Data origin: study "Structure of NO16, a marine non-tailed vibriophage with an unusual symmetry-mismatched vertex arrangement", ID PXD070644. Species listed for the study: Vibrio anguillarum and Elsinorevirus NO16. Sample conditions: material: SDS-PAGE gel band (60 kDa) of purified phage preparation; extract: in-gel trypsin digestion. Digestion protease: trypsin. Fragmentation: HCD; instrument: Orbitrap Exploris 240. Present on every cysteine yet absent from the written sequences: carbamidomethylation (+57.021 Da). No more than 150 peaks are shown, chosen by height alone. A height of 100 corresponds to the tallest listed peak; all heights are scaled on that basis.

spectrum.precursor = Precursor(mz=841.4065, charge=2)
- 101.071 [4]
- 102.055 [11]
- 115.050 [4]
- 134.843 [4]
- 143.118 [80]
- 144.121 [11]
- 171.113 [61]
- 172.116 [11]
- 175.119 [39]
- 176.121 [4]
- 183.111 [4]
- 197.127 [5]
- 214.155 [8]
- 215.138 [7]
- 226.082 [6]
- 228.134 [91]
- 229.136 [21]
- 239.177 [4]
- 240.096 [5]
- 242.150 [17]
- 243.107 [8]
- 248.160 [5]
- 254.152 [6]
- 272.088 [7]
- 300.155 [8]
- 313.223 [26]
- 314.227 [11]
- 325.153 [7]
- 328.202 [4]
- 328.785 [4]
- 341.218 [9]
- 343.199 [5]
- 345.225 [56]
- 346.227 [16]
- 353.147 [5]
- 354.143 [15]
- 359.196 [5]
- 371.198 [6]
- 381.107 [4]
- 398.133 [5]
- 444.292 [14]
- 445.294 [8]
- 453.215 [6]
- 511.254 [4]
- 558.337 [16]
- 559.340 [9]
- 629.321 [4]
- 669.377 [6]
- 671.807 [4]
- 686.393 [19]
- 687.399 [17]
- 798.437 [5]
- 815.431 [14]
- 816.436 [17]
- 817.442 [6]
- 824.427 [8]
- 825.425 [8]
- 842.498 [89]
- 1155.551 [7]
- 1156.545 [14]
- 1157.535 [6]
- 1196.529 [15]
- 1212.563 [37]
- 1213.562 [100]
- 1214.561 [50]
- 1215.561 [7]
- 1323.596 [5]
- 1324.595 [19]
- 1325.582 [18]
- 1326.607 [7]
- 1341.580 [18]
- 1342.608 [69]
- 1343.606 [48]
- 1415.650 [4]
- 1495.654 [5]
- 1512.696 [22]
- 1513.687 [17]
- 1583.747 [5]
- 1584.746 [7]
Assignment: VAGLEGD(-18.01)NEEQNVGIR
Est. probability: 55%
Not ruled out: VAGLEGDNE(-18.01)EQNVGIR - 30%
Same sequence; the site is what is uncertain.
Protein: Chaperonin GroEL (groL, A0ABD4KMS5)
Taxon: Vibrio anguillarum
Observed mass: 1680.798 Da
Fragment assignments, assuming the first: immonium Q at 101.071; immonium E at 102.055; a2 at 143.118; a2 13C at 144.121; b2 at 171.113; b2 13C at 172.116; y1 at 175.119; y1 13C at 176.121; b3 at 228.134; b3 13C at 229.136; internal AGL at 242.150; internal QN at 243.107; internal GLE at 300.155; a4 at 313.223; a4 13C at 314.227; y3-NH3 at 328.202; b4 at 341.218; y3 at 345.225; y3 13C at 346.227; internal EGD(-18.01)N at 398.133; y4 at 444.292; y4 13C at 445.294; y5 at 558.337; y5 13C at 559.340; y6 at 686.393; y6 13C at 687.399; y7 at 815.431; y11 at 1212.563; y12-H2O at 1323.596